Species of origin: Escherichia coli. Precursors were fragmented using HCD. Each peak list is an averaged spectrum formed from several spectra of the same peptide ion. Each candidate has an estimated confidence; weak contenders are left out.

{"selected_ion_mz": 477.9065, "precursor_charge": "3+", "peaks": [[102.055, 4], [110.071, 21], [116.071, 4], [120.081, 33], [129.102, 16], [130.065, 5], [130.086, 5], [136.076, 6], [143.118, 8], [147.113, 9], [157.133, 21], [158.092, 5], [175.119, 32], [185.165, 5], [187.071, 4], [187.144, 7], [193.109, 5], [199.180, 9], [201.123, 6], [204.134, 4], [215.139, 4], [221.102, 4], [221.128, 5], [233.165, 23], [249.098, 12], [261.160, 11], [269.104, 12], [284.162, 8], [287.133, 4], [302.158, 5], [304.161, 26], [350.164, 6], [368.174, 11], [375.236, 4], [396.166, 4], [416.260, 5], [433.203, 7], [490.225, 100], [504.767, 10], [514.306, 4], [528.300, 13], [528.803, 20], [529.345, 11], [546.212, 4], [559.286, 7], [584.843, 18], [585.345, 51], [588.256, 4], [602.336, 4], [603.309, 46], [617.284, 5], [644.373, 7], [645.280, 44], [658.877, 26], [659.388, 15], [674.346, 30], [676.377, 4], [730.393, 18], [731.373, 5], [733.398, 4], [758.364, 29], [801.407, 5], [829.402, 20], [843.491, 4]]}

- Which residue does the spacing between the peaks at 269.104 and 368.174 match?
  The two peaks differ by 99.070; this matches valine (V), residue mass 99.068.

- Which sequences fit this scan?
  HMVYGGLAIGEER 99%

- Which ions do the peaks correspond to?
  y4	490.225
y5	603.309
b6	645.280
y1	175.119
y6	674.346
b7	758.364
y2	304.161
imm(H)	110.071
b8	829.402
b2	269.104
b3	368.174
y3	433.203
b3-18	350.164
imm(Y)	136.076
a8	801.407
a6	617.284
y1-17	158.092
y5^2+	302.158
b5	588.256
y2-17	287.133
imm(E)	102.055
internal GE	187.071

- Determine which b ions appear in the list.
  b2, b3, b5, b6, b7 and b8.

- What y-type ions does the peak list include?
  y1, y2, y3, y4, y5 and y6.

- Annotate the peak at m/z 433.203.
  The ion y3 gives the peak at m/z 433.203; it corresponds to the last 3 residues (EER), charge 1+.